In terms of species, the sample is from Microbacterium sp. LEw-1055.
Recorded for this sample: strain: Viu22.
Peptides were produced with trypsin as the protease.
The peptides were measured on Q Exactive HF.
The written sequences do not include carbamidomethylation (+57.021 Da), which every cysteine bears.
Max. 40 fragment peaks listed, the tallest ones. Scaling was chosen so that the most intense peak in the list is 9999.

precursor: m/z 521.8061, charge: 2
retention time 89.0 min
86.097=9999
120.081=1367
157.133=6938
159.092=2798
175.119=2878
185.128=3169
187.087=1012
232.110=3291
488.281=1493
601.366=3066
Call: ALAWLALER
Confidence: 0.99
Alternative assignments: none in contention
PTMs: none
Elemental formula: C49H79N13O12
Monoisotopic mass: 1041.5971 Da
Cleavages seen: 4 of 8
Order not shown by the fragments: A1-L2, A3-W4, A6-E8
Identified fragments:
86.097=9999 [imm(L/I)]
120.081=1367 [?]
157.133=6938 [a(2)]
159.092=2798 [imm(W)]
175.119=2878 [y(1)]
185.128=3169 [b(2)]
187.087=1012 [?]
232.110=3291 [?]
488.281=1493 [y(4)]
601.366=3066 [y(5)]